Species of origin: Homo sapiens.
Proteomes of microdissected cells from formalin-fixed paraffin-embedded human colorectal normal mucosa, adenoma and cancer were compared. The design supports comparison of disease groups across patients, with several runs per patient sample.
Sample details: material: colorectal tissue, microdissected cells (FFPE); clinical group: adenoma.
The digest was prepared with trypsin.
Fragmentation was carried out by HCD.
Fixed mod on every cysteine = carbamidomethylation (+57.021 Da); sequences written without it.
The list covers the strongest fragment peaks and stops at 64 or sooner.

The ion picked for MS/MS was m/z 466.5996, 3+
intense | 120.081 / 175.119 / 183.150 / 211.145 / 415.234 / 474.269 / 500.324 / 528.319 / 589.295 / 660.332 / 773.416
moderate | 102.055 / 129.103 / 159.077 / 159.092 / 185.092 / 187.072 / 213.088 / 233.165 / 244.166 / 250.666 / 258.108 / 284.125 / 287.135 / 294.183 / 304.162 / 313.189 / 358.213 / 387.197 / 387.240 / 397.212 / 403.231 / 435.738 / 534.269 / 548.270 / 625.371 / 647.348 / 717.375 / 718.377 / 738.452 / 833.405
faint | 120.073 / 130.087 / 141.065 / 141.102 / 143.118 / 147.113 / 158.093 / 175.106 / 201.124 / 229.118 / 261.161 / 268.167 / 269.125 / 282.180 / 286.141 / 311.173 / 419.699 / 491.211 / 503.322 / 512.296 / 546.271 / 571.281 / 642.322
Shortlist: {"PIFGIPLADAVER": "99%"}
Molecular formula: C65H104N16O18
Matched intensity: 80%
Cleavages seen: 11 of 12
Taxon: Homo sapiens
Observed mass: 1396.777 Da
Order taken from the database: P1-I2
Fragment assignments: [(102.055, "imm E"), (120.081, "imm F"), (158.093, "y_1-NH3"), (159.077, "internal AD-CO"), (175.119, "y_1"), (183.150, "a_2"), (187.072, "internal AD"), (201.124, "internal VE-CO"), (211.145, "b_2"), (229.118, "internal VE"), (233.165, "internal IF-CO"), (258.108, "internal ADA"), (261.161, "internal IF"), (268.167, "internal GIP"), (282.180, "internal PLA"), (286.141, "internal DAV"), (287.135, "y_2-NH3"), (304.162, "y_2"), (358.213, "b_3"), (387.240, "a_4"), (397.212, "internal PLAD"), (403.231, "y_3"), (415.234, "b_4"), (435.738, "y_8(2+)"), (474.269, "y_4"), (500.324, "a_5"), (528.319, "b_5"), (571.281, "y_5-H2O"), (589.295, "y_5"), (625.371, "b_6"), (642.322, "y_6-H2O"), (660.332, "y_6"), (738.452, "b_7"), (773.416, "y_7")]